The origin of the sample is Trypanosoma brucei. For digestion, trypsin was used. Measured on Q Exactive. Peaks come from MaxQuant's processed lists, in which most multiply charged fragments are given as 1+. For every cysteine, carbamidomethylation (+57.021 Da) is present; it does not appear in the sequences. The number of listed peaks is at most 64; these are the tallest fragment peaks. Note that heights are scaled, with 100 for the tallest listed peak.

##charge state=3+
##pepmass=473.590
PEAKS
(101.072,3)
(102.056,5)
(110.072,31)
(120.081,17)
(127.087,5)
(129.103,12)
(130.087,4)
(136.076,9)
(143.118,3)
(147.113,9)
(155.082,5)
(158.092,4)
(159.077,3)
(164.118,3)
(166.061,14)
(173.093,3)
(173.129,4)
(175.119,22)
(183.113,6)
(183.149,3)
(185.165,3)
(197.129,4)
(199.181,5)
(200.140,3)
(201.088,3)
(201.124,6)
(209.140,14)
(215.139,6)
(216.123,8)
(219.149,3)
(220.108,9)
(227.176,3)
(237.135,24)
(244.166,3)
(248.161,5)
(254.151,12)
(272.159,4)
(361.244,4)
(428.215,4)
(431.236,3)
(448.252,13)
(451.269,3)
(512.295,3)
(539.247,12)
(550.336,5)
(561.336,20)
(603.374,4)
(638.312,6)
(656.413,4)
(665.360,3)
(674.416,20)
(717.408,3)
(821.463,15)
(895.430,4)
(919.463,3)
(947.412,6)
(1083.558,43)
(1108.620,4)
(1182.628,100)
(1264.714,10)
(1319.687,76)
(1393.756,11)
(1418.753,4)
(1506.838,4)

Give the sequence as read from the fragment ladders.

Charge 3+ and m/z 473.590 put the neutral mass of the precursor at 1417.748 Da.

y fragments, read from the C-terminus, starting with one water and one proton (19.018):
y1 175.119: +156.101 = R
y3 451.269: +276.150 = a gap that may be L/I + Y (this step gives no order)
y4 550.336: +99.067 = V
y5 665.360: +115.024 = D
y6 821.463: +156.103 = R
y8 1083.558: +262.095 = a gap that may be D + F, or M + M (this step gives no order)
y9 1182.628: +99.070 = V
y10 1319.687: +137.059 = H
Delta mass, final y ion to intact peptide (MH+): 99.07 = V

Result: VHV[262.095]RDV[276.150]R, incomplete where a mass is shown.

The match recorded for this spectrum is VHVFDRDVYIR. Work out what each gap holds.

The gap of 262.095 is FD, calculated 262.095.
The gap of 276.150 is YI, calculated 276.147.
Calculated mass 1417.747 Da; observed 1417.748 Da.

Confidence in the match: very high
Peak identities: 1182.63: y9, 1319.69: y10, 1083.56: y8, 110.07: imm(H), 237.14: b2, 175.12: y1, 120.08: imm(F), 821.46: y6, 209.14: a2, 136.08: imm(Y), 550.34: y4, 158.09: y1-NH3, 1418.75: parent, 451.27: y3, 665.36: y5, 919.46: y7-NH3